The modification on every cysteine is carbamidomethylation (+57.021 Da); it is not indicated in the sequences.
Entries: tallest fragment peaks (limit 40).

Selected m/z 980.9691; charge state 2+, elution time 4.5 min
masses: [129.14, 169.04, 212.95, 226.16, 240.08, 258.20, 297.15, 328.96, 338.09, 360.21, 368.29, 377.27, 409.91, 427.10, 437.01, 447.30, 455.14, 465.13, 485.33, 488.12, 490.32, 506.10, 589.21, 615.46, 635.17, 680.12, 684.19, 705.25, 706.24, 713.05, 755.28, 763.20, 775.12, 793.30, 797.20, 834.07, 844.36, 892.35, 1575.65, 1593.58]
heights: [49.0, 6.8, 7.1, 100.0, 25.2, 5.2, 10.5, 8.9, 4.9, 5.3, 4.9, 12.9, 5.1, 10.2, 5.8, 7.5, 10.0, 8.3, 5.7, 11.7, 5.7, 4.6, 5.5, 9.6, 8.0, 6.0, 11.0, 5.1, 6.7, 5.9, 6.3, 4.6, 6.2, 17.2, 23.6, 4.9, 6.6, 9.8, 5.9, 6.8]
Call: AAPKPAASGACSVSAEETEK
Chance of being right: 0.99
Alternative assignments: n/a
Modifications: only the fixed ones; Calculated mass: 1959.9208 Da; Matched intensity: 47%; Cleavages seen: 9 of 19; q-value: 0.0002; Neutral mass: 1959.924 Da; Order taken from the database: A1-P3, A6-S12, T18-K20
Ions assigned:
377.27	y3
506.10	y4
635.17	y5
706.24	y6
793.30	y7
892.35	y8
1593.58	y16
797.20	y16++
240.08	b3
368.29	b4
465.13	b5
129.14	y1-H2O
258.20	y2-H2O
360.21	y3-NH3
488.12	y4-H2O
1575.65	y16-H2O
447.30	b5-H2O
589.21	b7-H2O

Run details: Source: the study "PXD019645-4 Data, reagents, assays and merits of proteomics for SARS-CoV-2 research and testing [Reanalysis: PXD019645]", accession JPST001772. The peptides result from digestion with trypsin. Run on Orbitrap Fusion Lumos. Fragments were measured at unit resolution, so match them within 0.5 m/z.